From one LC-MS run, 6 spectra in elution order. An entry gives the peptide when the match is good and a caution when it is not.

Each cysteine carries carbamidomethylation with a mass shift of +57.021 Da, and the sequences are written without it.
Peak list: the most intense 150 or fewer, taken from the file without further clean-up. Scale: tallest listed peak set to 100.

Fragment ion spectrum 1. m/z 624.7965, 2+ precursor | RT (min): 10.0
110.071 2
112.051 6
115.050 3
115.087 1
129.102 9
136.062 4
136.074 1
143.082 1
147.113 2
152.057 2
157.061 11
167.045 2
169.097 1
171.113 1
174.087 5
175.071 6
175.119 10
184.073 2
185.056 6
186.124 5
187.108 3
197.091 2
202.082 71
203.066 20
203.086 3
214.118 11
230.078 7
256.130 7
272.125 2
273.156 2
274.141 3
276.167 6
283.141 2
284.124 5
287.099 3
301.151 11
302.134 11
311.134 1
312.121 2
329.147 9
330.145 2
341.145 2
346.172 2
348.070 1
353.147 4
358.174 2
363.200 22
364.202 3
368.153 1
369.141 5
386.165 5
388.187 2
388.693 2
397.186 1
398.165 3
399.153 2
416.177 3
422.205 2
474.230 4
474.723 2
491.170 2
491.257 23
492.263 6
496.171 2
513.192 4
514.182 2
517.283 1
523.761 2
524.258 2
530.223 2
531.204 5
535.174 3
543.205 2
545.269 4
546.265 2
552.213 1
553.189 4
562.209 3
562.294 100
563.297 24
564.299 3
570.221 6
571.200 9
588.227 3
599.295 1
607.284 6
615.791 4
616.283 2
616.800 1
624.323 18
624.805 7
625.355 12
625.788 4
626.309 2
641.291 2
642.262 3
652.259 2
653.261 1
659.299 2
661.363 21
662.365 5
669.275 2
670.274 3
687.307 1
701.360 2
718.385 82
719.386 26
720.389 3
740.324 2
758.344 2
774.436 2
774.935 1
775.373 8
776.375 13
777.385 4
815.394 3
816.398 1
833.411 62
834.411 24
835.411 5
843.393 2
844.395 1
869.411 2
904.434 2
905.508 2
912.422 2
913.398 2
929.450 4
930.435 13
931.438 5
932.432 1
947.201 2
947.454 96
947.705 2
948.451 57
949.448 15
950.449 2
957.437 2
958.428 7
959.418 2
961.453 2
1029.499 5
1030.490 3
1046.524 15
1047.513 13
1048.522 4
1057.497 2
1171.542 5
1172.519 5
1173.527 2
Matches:
  SN(+0.98)VNDGVAQSTR (uncertain, 60%)
Observed mass: 1247.578 Da
Peak labels:
- 175.119: y1 +R
- 276.167: y2 +T
- 363.200: y3 +S
- 491.257: y4 +Q
- 562.294: y5 +A
- 661.363: y6 +V
- 718.385: y7 +G
- 833.411: y8 +D
- 947.454: y9 +N
- 474.230: y9++
- 1046.524: y10 +V
- 523.761: y10++
- 203.066: b2 +SN(+0.98)
- 302.134: b3 +V
- 416.177: b4 +N
- 531.204: b5 +D
- 588.227: b6 +G
- 346.172: y3-NH3
- 545.269: y5-NH3
- 701.360: y7-NH3
- 815.394: y8-H2O
- 929.450: y9-H2O
- 930.435: y9-NH3
- 1029.499: y10-NH3
- 185.056: b2-H2O
- 284.124: b3-H2O
- 398.165: b4-H2O
- 399.153: b4-NH3
- 513.192: b5-H2O
- 514.182: b5-NH3
- 570.221: b6-H2O
- 571.200: b6-NH3
- 670.274: b7-NH3
- 740.324: b8-H2O
- 175.071: a2
- 274.141: a3
- 615.791: parent-H2O++
- 616.283: parent-NH3++
- 171.113: VA internal
- 186.124: VN-CO internal
- 202.082: ND-CO internal
- 214.118: VN internal
- 230.078: ND internal
- 272.125: DGV internal
- 287.099: NDG internal
- 329.147: N(+0.98)VN internal
- 386.165: VNDG internal
- 203.086: ND-CO internal isotope
- 364.202: y3 isotope
- 492.263: y4 isotope
- 563.297: y5 isotope
- 564.299: y5 2nd isotope
- 662.365: y6 isotope
- 719.386: y7 isotope
- 720.389: y7 2nd isotope
- 816.398: y8-H2O isotope
- 834.411: y8 isotope
- 835.411: y8 2nd isotope
- 931.438: y9-NH3 isotope
- 948.451: y9 isotope
- 949.448: y9 2nd isotope
- 950.449: y9 3rd isotope

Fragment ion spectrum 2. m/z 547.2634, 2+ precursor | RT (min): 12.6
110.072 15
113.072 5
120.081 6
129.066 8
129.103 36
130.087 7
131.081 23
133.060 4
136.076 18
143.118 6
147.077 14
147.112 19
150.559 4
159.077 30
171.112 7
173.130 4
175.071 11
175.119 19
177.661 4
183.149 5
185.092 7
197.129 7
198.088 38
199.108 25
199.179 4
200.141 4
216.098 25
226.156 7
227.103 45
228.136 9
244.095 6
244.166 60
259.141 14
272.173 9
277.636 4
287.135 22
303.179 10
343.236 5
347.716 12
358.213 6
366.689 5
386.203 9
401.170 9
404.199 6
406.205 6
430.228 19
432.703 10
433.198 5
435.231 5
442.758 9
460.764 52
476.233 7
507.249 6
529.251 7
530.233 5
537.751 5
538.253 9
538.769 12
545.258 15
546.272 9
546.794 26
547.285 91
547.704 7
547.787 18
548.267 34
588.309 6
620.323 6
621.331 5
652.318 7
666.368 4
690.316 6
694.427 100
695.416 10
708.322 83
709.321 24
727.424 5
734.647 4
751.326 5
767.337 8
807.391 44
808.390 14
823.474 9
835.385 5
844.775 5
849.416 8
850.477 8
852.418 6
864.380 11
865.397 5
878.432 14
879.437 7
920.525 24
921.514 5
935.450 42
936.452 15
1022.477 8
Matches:
  ASGAVYN(+0.98)GEPK (secure, 99%)
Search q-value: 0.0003 | Observed mass: 1092.512 Da
Peak labels:
- 147.112: y1 +K
- 244.166: y2 +P
- 430.228: y4 +GE
- 545.258: y5 +N(+0.98)
- 708.322: y6 +Y
- 807.391: y7 +V
- 404.199: y7++
- 878.432: y8 +A
- 935.450: y9 +G
- 1022.477: y10 +S
- 159.077: b2 +AS
- 216.098: b3 +G
- 287.135: b4 +A
- 386.203: b5 +V
- 129.103: y1-H2O
- 130.087: y1-NH3
- 226.156: y2-H2O
- 690.316: y6-H2O
- 198.088: b3-H2O
- 131.081: a2
- 259.141: a4
- 538.253: parent-H2O++
- 129.066: GA internal
- 143.118: AV-CO internal
- 171.112: AV internal
- 199.108: EP-CO internal
- 227.103: EP internal
- 228.136: GAV internal
- 136.076: immonium Y
- 709.321: y6 isotope
- 808.390: y7 isotope
- 879.437: y8 isotope
- 936.452: y9 isotope

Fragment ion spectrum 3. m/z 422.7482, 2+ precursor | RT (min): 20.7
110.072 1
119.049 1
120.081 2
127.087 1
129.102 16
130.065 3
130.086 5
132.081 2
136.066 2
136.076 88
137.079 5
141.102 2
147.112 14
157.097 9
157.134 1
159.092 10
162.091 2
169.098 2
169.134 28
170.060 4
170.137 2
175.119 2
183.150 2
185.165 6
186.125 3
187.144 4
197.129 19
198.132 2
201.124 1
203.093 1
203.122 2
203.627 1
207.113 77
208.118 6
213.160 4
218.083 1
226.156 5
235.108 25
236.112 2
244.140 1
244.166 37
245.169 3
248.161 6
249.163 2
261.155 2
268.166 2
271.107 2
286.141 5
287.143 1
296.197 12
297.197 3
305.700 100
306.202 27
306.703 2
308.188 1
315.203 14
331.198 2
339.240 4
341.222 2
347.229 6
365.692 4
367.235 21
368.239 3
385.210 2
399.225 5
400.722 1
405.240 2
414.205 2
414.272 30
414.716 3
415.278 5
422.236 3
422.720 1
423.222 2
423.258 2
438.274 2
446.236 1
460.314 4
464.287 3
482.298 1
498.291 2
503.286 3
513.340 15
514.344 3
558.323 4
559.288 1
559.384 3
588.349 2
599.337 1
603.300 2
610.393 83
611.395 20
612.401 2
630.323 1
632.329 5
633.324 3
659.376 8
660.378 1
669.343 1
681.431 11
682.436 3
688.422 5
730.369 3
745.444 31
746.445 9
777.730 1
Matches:
  YAPVVAPK (probable, 90%)
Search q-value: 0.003 | Observed mass: 843.482 Da
Peak labels:
- 147.112: y1 +K
- 244.166: y2 +P
- 315.203: y3 +A
- 414.272: y4 +V
- 513.340: y5 +V
- 610.393: y6 +P
- 305.700: y6++
- 681.431: y7 +A
- 341.222: y7++
- 235.108: b2 +YA
- 129.102: y1-H2O
- 130.086: y1-NH3
- 226.156: y2-H2O
- 207.113: a2
- 141.102: AP-CO internal
- 169.098: AP internal
- 169.134: PV-CO internal
- 197.129: PV internal
- 268.166: APV internal
- 296.197: PVV internal
- 367.235: APVV internal
- 464.287: PVVAP internal
- 136.076: immonium Y
- 137.079: immonium Y isotope
- 170.137: PV-CO internal isotope
- 198.132: PV internal isotope
- 208.118: a2 isotope
- 236.112: b2 isotope
- 245.169: y2 isotope
- 297.197: PVV internal isotope
- 306.202: y6++ isotope
- 306.703: y6++ 2nd isotope
- 368.239: APVV internal isotope
- 415.278: y4 isotope
- 514.344: y5 isotope
- 611.395: y6 isotope
- 612.401: y6 2nd isotope
- 682.436: y7 isotope

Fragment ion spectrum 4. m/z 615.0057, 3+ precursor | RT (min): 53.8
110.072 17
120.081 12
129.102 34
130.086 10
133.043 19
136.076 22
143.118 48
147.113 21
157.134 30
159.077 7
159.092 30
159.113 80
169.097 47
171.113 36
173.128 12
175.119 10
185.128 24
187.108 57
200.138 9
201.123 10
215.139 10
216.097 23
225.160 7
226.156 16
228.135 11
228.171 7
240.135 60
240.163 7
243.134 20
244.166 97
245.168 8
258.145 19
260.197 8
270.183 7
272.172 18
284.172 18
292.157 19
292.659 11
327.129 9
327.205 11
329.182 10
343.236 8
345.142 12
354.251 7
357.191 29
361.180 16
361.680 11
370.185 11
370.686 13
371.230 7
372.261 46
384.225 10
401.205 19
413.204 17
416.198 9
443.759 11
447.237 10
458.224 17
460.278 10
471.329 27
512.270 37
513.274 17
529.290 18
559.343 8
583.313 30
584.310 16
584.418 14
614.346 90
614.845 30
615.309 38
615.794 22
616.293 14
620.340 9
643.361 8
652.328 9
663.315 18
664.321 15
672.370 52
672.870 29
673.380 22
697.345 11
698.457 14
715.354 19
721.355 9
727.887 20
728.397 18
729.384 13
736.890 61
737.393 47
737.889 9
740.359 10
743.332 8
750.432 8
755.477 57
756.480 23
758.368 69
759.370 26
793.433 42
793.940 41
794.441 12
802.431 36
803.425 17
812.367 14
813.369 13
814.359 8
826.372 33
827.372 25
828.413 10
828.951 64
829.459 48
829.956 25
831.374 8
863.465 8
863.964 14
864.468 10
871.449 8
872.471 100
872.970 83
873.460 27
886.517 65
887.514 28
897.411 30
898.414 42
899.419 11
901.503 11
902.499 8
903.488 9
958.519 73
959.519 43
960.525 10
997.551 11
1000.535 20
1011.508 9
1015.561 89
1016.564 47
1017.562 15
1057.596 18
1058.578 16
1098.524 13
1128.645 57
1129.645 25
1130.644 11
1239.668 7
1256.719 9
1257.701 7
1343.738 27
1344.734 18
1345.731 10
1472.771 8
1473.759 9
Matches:
  VSALESQIEMGNIVKPK (secure, 99%)
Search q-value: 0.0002 | Observed mass: 1841.995 Da | Peptide ends: one end was not made by the enzyme
Peak labels:
- 147.113: y1 +K
- 244.166: y2 +P
- 372.261: y3 +K
- 471.329: y4 +V
- 584.418: y5 +I
- 698.457: y6 +N
- 755.477: y7 +G
- 886.517: y8 +M
- 443.759: y8++
- 1015.561: y9 +E
- 1128.645: y10 +I
- 1343.738: y12 +SQ
- 672.370: y12++
- 1472.771: y13 +E
- 736.890: y13++
- 793.433: y14++ +L
- 529.290: y14+++
- 828.951: y15++ +A
- 872.471: y16++ +S
- 187.108: b2 +VS
- 258.145: b3 +A
- 371.230: b4 +L
- 129.102: y1-H2O
- 130.086: y1-NH3
- 226.156: y2-H2O
- 354.251: y3-H2O
- 997.551: y9-H2O
- 1239.668: y11-NH3
- 620.340: y11-NH3++
- 727.887: y13-H2O++
- 863.465: y16-H2O++
- 863.964: y16-NH3++
- 169.097: b2-H2O
- 240.135: b3-H2O
- 697.345: b7-H2O
- 159.113: a2
- 343.236: a4
- 157.134: AL-CO internal
- 159.077: SA internal
- 185.128: AL internal
- 200.138: NI-CO internal
- 215.139: LE-CO internal
- 216.097: SQ internal
- 228.135: NI internal
- 228.171: VK internal
- 243.134: LE internal
- 327.129: ESQ-H2O internal
- 327.205: NIV internal
- 329.182: SQI internal
- 345.142: ESQ internal
- 384.225: GNIV internal
- 401.205: SALE internal
- 416.198: MGNI internal
- 458.224: LESQ internal
- 245.168: y2 isotope
- 672.870: y12++ isotope
- 737.393: y13++ isotope
- 737.889: y13++ 2nd isotope
- 756.480: y7 isotope
- 793.940: y14++ isotope
- 794.441: y14++ 2nd isotope
- 829.459: y15++ isotope
- 829.956: y15++ 2nd isotope
- 864.468: y16-NH3++ isotope
- 872.970: y16++ isotope
- 887.514: y8 isotope
- 1016.564: y9 isotope
- 1017.562: y9 2nd isotope
- 1129.645: y10 isotope
- 1130.644: y10 2nd isotope
- 1344.734: y12 isotope
- 1345.731: y12 2nd isotope

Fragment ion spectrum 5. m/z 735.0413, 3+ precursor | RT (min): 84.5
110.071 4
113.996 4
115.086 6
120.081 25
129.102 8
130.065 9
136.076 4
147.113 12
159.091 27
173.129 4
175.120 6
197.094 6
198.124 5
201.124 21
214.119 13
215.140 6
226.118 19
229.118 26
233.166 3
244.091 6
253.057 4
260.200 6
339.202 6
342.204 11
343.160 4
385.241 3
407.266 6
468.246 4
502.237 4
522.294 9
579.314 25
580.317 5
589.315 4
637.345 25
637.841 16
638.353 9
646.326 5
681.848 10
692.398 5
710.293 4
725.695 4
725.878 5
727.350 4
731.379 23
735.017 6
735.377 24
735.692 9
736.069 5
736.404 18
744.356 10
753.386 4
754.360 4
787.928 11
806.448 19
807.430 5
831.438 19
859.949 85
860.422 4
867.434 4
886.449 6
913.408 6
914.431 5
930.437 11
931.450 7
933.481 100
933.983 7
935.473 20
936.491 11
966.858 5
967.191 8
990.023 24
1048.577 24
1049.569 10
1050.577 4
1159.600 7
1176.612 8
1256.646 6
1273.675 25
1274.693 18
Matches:
  VNESSLNWPQLENIGN(+0.98)FIK (secure, 99%)
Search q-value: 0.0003 | Observed mass: 2202.102 Da
Peak labels:
- 147.113: y1 +K
- 260.200: y2 +I
- 407.266: y3 +F
- 522.294: y4 +N(+0.98)
- 579.314: y5 +G
- 692.398: y6 +I
- 806.448: y7 +N
- 935.473: y8 +E
- 468.246: y8++
- 1048.577: y9 +L
- 1176.612: y10 +Q
- 1273.675: y11 +P
- 637.345: y11++
- 214.119: b2 +VN
- 343.160: b3 +E
- 744.356: b7
- 930.437: b8 +W
- 129.102: y1-H2O
- 1159.600: y10-NH3
- 1256.646: y11-NH3
- 197.094: b2-NH3
- 913.408: b8-NH3
- 339.202: PQL internal
- 120.081: immonium F
- 159.091: immonium W
- 580.317: y5 isotope
- 637.841: y11++ isotope

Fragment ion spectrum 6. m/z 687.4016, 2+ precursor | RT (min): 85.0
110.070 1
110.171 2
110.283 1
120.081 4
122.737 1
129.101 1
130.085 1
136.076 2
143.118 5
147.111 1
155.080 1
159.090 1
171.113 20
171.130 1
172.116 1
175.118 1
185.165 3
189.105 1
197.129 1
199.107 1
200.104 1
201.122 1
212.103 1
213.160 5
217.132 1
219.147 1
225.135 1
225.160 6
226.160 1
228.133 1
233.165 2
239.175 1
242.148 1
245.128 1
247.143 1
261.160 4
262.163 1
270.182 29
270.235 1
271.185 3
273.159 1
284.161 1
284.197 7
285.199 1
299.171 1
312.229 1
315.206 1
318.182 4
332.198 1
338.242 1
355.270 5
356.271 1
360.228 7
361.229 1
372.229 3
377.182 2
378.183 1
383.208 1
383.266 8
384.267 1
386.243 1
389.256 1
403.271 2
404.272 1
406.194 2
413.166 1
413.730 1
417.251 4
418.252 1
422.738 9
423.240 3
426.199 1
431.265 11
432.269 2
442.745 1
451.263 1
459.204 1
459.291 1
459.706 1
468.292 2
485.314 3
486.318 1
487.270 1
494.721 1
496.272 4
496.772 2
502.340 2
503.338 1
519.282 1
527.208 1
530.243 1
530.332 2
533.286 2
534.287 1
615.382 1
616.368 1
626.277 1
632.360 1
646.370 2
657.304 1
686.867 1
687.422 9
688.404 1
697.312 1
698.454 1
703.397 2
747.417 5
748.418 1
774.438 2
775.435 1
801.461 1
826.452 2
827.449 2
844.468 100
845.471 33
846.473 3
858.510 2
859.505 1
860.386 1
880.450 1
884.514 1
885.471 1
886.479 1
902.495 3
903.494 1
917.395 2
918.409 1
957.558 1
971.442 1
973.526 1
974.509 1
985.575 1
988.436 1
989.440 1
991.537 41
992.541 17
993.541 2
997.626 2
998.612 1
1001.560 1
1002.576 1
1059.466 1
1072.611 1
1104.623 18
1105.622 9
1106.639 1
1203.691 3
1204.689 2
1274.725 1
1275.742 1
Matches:
  VAVLFPTLRPGGF (secure, 99%)
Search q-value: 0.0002 | Observed mass: 1372.789 Da | Peptide ends: one end was not made by the enzyme
Peak labels:
- 377.182: y4
- 533.286: y5 +R
- 646.370: y6 +L
- 747.417: y7 +T
- 844.468: y8 +P
- 422.738: y8++
- 991.537: y9 +F
- 496.272: y9++
- 1104.623: y10 +L
- 1203.691: y11 +V
- 1274.725: y12 +A
- 171.113: b2 +VA
- 270.182: b3 +V
- 383.266: b4 +L
- 530.332: b5 +F
- 997.626: b9
- 826.452: y8-H2O
- 413.730: y8-H2O++
- 973.526: y9-H2O
- 974.509: y9-NH3
- 487.270: y9-H2O++
- 143.118: a2
- 355.270: a4
- 502.340: a5
- 155.080: PG internal
- 185.165: VL-CO internal
- 199.107: PT internal
- 212.103: PGG internal
- 213.160: VL internal
- 217.132: FP-CO internal
- 233.165: LF-CO internal
- 245.128: FP internal
- 261.160: LF internal
- 284.197: AVL internal
- 360.228: VLF internal
- 431.265: AVLF internal
- 468.292: PTLR internal
- 120.081: immonium F
- 172.116: b2 isotope
- 262.163: LF internal isotope
- 271.185: b3 isotope
- 285.199: AVL internal isotope
- 356.271: a4 isotope
- 361.229: VLF internal isotope
- 378.183: y4 isotope
- 384.267: b4 isotope
- 423.240: y8++ isotope
- 432.269: AVLF internal isotope
- 496.772: y9++ isotope
- 534.287: y5 isotope
- 748.418: y7 isotope
- 827.449: y8-H2O isotope
- 845.471: y8 isotope
- 846.473: y8 2nd isotope
- 992.541: y9 isotope
- 993.541: y9 2nd isotope
- 1105.622: y10 isotope
- 1204.689: y11 isotope

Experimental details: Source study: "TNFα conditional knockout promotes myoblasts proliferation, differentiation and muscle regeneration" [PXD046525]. The sample was sourced from Mus musculus. The study asks how loss of TNFα in muscle affects myoblast differentiation and which proteins in the TNFα pathway change. Primary myoblasts from floxed control and TNFα conditional knockout mice were differentiated for 2 days, and their nuclear and cytoplasmic proteins were profiled separately. The sample: material: primary myoblasts; genotype: floxed control (Tnf flox); time: 2 days differentiation; extract: cytoplasmic protein fraction. Proteins were subjected to digestion with trypsin. MS/MS on Orbitrap Exploris 480, fragmentation by HCD.